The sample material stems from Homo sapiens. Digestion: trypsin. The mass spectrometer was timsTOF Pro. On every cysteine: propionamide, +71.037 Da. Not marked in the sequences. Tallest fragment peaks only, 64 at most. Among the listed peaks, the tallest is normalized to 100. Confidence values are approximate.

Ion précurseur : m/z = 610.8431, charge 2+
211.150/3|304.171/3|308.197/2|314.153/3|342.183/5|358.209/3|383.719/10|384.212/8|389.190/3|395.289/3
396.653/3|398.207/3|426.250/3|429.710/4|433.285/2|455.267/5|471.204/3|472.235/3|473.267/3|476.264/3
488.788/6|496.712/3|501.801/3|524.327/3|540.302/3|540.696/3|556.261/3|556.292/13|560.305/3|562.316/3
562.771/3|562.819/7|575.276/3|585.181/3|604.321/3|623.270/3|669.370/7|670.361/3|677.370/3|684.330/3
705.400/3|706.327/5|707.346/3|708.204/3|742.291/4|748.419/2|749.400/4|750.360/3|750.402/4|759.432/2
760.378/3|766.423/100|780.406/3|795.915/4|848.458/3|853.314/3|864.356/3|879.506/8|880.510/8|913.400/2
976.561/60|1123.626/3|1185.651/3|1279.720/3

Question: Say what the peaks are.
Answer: 556.29 (y4), 669.37 (y5 +L), 766.42 (y6 +P), 383.72 (y6²⁺), 879.51 (y7 +L), 976.56 (y8 +P), 488.79 (y8²⁺), 1123.63 (y9 +F), 562.32 (y9²⁺), 342.18 (b3 +PFP), 455.27 (b4 +L), 749.40 (y6-NH3), 308.20 (internal PLP), 880.51 (y7 M+1)

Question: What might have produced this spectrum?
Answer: PFPLPLFAYR
Assignment confidence: 99%

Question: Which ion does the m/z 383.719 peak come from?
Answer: The m/z 383.719 peak is y6²⁺, meaning the last 6 residues (PLFAYR), charge 2+.